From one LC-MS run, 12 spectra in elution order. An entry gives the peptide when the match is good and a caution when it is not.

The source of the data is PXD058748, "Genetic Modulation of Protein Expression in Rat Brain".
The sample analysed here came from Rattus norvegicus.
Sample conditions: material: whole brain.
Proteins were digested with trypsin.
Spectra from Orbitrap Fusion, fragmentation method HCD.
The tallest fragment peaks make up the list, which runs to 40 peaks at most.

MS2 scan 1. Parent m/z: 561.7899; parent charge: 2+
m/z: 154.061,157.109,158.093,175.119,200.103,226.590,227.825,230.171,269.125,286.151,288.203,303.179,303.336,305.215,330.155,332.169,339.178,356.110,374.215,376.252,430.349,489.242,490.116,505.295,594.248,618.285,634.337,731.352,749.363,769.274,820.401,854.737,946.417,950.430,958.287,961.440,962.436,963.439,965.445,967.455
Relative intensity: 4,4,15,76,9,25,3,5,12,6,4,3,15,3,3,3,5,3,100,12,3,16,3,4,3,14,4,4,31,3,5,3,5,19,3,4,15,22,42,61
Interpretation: [+304.2071]-AEEDAQR [0.95]
Ion assignments: {"157.109": "y1-H2O", "158.093": "y1-NH3", "175.119": "y1", "200.103": "int AQ", "286.151": "y2-NH3", "303.179": "y2", "305.215": "intact tag", "374.215": "y3", "376.252": "b1", "489.242": "y4", "505.295": "b2", "618.285": "y5", "634.337": "b3", "731.352": "b4-H2O", "749.363": "b4", "820.401": "b5"}

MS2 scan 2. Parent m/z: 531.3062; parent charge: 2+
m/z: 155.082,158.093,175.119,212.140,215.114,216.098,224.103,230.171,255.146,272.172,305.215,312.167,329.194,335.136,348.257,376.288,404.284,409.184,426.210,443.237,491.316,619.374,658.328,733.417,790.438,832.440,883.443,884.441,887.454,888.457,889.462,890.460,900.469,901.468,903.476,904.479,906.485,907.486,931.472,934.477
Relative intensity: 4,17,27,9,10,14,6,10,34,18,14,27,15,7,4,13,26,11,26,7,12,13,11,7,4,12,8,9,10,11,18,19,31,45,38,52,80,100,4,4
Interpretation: [+304.2071]-VSQNGPR [0.90]
Ion assignments: {"158.093": "y1-NH3", "175.119": "y1", "255.146": "y2-NH3", "272.172": "y2", "305.215": "intact tag", "312.167": "y3-NH3", "329.194": "y3", "376.288": "a1", "404.284": "b1", "426.210": "y4-NH3", "443.237": "y4", "491.316": "b2", "619.374": "b3", "658.328": "y6", "733.417": "b4", "790.438": "b5"}

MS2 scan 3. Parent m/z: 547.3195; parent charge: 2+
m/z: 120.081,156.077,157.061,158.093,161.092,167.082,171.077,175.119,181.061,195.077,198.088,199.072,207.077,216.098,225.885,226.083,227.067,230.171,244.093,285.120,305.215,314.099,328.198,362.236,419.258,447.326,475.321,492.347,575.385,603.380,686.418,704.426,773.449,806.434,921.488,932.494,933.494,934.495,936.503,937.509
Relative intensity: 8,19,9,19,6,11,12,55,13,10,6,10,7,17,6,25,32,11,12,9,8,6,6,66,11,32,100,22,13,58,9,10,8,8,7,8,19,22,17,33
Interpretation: [+304.2071]-NTGTAGLR [0.65]
Ion assignments: {"158.093": "y1-NH3", "175.119": "y1", "305.215": "intact tag", "328.198": "y3-NH3", "419.258": "b1", "806.434": "b6"}

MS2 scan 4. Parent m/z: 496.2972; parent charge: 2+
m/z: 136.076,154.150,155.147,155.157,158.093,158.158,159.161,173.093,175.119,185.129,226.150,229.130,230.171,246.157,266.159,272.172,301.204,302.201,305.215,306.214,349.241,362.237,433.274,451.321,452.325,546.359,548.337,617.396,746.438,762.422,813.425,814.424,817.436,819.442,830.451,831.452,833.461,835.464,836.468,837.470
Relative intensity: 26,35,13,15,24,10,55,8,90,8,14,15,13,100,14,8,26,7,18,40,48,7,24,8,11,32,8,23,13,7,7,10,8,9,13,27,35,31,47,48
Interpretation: [+304.2071]-GALAEAR [0.85]
Ion assignments: {"158.093": "y1-NH3", "175.119": "y1", "229.130": "y2-NH3", "246.157": "y2", "305.215": "intact tag", "362.237": "b1", "433.274": "b2", "546.359": "b3", "617.396": "b4", "746.438": "b5"}

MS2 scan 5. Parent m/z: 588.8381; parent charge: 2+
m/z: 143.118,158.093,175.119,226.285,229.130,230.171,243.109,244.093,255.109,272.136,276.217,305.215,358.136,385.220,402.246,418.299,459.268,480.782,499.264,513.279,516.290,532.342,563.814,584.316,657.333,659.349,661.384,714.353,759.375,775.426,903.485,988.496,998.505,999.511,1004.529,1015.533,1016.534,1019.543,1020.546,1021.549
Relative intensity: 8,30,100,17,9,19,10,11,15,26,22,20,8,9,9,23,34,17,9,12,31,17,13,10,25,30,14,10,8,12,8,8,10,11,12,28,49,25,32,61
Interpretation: [+304.2071]-LDQNQVR [0.65]
Ion assignments: {"158.093": "y1-NH3", "175.119": "y1", "305.215": "intact tag", "358.136": "int DQN", "385.220": "y3-NH3", "402.246": "y3", "418.299": "b1", "499.264": "y4-NH3", "516.290": "y4", "661.384": "b3", "759.375": "y6", "775.426": "b4", "903.485": "b5"}

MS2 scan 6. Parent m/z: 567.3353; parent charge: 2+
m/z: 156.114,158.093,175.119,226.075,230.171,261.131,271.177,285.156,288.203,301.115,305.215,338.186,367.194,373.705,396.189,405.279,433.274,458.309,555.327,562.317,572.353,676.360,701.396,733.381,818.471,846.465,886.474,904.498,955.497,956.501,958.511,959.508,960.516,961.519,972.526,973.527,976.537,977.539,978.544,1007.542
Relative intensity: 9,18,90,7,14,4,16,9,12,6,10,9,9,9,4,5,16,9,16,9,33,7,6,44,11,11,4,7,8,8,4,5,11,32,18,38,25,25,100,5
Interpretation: [+304.2071]-QENGILR [0.60] or [+304.2071]-QENGLLR [0.30]
Mass alone cannot separate the I and L versions.
Ion assignments (first sequence): {"158.093": "y1-NH3", "175.119": "y1", "271.177": "y2-NH3", "285.156": "int NGI", "288.203": "y2", "301.115": "int ENG", "305.215": "intact tag", "405.279": "a1", "433.274": "b1", "458.309": "y4", "555.327": "y5-NH3", "562.317": "b2", "572.353": "y5", "676.360": "b3", "701.396": "y6", "733.381": "b4", "818.471": "a5", "846.465": "b5"}

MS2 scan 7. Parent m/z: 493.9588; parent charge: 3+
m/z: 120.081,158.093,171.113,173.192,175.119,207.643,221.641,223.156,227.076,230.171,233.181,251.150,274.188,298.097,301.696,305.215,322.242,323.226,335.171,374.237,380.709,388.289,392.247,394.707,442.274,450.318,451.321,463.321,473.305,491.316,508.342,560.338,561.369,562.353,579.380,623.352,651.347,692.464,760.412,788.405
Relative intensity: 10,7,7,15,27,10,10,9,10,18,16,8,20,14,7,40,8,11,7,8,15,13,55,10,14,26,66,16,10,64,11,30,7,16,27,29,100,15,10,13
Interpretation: [+304.2071]-SVC[+57.0215]HLQK[+304.2071] [0.95]
Ion assignments: {"223.156": "int HL-CO", "251.150": "int HL", "298.097": "int C[+57.0215]H", "305.215": "intact tag", "392.247": "b1", "394.707": "b4²⁺", "451.321": "y1", "463.321": "a2", "473.305": "b2-H2O", "491.316": "b2", "561.369": "y2-H2O", "562.353": "y2-NH3", "579.380": "y2", "623.352": "a3", "651.347": "b3", "692.464": "y3", "760.412": "a4", "788.405": "b4"}

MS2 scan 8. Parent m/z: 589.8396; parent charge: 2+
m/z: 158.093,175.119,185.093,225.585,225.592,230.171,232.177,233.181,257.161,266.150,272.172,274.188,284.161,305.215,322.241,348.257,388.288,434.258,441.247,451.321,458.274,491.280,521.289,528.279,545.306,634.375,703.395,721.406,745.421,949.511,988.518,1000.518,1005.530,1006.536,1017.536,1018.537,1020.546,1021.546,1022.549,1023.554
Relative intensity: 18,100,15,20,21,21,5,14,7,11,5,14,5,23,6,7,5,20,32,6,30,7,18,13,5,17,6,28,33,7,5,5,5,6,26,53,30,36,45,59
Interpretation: [+304.2071]-ESLSPSVR [0.90]
Ion assignments: {"158.093": "y1-NH3", "175.119": "y1", "185.093": "int SP", "257.161": "y2-NH3", "266.150": "int PSV-H2O", "274.188": "y2", "284.161": "int PSV", "305.215": "intact tag", "434.258": "b1", "441.247": "y4-NH3", "458.274": "y4", "521.289": "b2", "528.279": "y5-NH3", "545.306": "y5", "634.375": "b3", "703.395": "b4-H2O", "721.406": "b4", "745.421": "y7"}

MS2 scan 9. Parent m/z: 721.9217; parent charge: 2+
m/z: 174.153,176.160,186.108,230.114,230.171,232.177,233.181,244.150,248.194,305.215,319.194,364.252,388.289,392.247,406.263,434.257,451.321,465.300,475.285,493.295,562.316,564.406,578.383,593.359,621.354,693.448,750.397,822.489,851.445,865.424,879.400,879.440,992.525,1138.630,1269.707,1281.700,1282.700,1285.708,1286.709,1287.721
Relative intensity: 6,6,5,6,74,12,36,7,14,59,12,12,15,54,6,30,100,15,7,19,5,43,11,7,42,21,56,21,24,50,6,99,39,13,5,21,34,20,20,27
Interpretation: [+304.2071]-STAGEEIK[+304.2071] [0.90]
Ion assignments: {"230.114": "int TAG", "305.215": "intact tag", "364.252": "a1", "392.247": "b1", "451.321": "y1", "465.300": "a2", "475.285": "b2-H2O", "493.295": "b2", "564.406": "y2", "593.359": "a4", "621.354": "b4", "693.448": "y3", "750.397": "b5", "822.489": "y4", "851.445": "a6", "879.440": "b6", "992.525": "b7"}

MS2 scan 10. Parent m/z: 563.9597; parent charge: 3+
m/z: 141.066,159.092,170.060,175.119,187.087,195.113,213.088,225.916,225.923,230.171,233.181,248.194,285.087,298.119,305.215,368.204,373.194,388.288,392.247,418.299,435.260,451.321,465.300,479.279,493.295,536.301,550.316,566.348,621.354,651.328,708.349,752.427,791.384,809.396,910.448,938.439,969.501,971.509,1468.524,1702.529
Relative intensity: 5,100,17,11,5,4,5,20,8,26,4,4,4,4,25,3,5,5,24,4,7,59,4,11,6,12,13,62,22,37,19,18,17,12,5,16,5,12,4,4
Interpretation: [+304.2071]-SSGDGTEWDK[+304.2071] [0.99]
Ion assignments: {"159.092": "imm W", "305.215": "intact tag", "368.204": "y3-NH3²⁺", "392.247": "b1", "451.321": "y1", "479.279": "b2", "536.301": "b3", "566.348": "y2", "651.328": "b4", "708.349": "b5", "752.427": "y3", "791.384": "b6-H2O", "809.396": "b6", "910.448": "a7", "938.439": "b7"}

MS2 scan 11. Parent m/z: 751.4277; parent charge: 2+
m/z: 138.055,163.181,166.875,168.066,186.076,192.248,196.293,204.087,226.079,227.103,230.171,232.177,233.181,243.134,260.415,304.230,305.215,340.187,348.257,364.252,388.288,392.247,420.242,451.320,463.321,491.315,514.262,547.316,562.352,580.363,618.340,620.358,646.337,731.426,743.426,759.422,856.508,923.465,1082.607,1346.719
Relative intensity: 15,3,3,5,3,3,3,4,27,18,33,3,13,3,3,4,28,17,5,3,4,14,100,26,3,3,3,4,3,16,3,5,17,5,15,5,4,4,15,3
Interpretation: [+304.2071]-DPELYEK[+304.2071] [0.85]
Ion assignments: {"227.103": "int PE", "243.134": "int EL", "305.215": "intact tag", "340.187": "int PEL", "392.247": "a1", "420.242": "b1", "451.320": "y1", "562.352": "y2-H2O", "580.363": "y2", "618.340": "a3", "646.337": "b3", "731.426": "a4", "743.426": "y3", "759.422": "b4", "856.508": "y4", "1082.607": "y6"}

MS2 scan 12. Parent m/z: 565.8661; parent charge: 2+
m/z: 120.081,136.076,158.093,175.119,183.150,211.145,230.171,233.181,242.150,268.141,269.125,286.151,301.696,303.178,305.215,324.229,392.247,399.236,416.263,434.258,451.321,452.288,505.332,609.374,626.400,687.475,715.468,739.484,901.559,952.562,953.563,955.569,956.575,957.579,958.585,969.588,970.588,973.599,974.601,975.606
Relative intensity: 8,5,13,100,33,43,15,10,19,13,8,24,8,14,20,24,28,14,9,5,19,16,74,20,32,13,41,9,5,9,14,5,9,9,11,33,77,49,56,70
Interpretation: [+304.2071]-SLPIIQR [0.80]
Ion assignments: {"158.093": "y1-NH3", "175.119": "y1", "286.151": "y2-NH3", "303.178": "y2", "305.215": "intact tag", "324.229": "int LPI", "392.247": "b1", "399.236": "y3-NH3", "416.263": "y3", "452.288": "int PIIQ", "505.332": "b2", "609.374": "y5-NH3", "626.400": "y5", "687.475": "a4", "715.468": "b4", "739.484": "y6"}